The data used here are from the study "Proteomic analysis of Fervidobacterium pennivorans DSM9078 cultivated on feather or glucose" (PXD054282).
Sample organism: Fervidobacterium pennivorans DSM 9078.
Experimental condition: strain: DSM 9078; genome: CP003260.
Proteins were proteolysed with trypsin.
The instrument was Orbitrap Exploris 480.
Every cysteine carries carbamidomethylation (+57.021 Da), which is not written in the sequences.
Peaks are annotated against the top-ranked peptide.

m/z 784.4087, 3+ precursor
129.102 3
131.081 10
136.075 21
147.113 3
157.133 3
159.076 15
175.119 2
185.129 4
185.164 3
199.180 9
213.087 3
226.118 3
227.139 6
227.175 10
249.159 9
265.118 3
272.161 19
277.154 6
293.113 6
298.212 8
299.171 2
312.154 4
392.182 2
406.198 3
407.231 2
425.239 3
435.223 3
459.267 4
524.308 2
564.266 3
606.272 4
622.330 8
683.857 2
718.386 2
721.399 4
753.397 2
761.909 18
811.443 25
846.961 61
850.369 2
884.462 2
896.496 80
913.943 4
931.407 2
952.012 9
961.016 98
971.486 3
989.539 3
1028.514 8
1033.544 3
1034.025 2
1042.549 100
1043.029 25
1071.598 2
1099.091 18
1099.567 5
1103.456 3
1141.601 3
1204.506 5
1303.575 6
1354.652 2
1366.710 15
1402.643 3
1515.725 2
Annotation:
147.113: y1 +K
606.272: y5
931.407: y8 +HST
1103.456: y10 +GD
1204.506: y11 +T
1303.575: y12 +V
1402.643: y13 +V
1515.725: y14 +L
913.943: y17 2+ +PDV
227.175: b2 +IL
298.212: b3 +A
129.102: y1-H2O
199.180: a2
Candidate peptides:
1. ILALNPDVLVVTGDHSTPCAMK - 90%
Modifications: only the fixed ones
Calculated mass: 2350.2025 Da
Explained intensity: 9%
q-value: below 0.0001
Species: Fervidobacterium pennivorans
Precursor neutral mass: 2350.204 Da